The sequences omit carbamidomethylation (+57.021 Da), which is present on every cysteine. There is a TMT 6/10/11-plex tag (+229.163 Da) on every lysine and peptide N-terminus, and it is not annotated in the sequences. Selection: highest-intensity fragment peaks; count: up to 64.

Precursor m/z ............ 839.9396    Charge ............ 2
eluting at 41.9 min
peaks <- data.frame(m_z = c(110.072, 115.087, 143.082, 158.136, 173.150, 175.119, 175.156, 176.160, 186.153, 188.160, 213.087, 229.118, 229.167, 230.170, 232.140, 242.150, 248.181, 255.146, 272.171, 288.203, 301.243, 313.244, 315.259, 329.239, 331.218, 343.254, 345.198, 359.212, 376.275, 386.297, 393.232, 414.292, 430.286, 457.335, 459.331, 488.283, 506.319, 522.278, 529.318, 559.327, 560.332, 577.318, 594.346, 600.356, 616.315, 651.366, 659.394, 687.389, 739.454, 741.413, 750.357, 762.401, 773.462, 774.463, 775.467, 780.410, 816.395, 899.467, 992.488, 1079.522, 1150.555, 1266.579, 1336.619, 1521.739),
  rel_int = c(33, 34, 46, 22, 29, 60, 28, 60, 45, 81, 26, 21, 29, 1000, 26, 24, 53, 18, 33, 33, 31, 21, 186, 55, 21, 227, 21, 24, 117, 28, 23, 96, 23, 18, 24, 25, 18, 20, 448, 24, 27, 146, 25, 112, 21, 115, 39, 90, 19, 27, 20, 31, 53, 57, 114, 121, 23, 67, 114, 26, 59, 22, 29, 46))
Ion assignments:
- 213.087: int(PD)
- 230.170: cleaved tag
- 315.259: a1
- 343.254: b1
- 376.275: y1
- 386.297: a2
- 414.292: b2
- 529.318: b3
- 577.318: y2-NH3
- 594.346: y2
- 600.356: b4
- 651.366: y3
- 659.394: a5
- 687.389: b5
- 762.401: y4-H2O
- 780.410: y4
- 899.467: b7
- 992.488: y6
- 1079.522: y7
- 1150.555: y8
- 1336.619: y10
Ranking:
1) IADASPDEGW(diox)K, probability 0.90
PTMs: dioxidation on W10 | Theoretical neutral mass: 1677.8616 Da | Precursor mass error: +1.8 ppm | Cleavages seen: 9 of 10 | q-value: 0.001 | Protein: Titin (Ttn, A2ASS6) | Residues the ladder does not order: P6-D7

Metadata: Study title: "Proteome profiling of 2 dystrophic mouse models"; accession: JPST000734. The origin of the sample is Mus musculus. Experimental condition: strain: C57BL/6 background; material: tibialis anterior muscle; health: mixed: healthy and Duchenne muscular dystrophy models; time: 16 weeks of age; multiplexed genotypes: wild type, mdx, mdx52 (3 mice each); fraction: IEF fraction 20. Proteolytic enzyme: trypsin. Instrument: Q Exactive; fragmentation: HCD.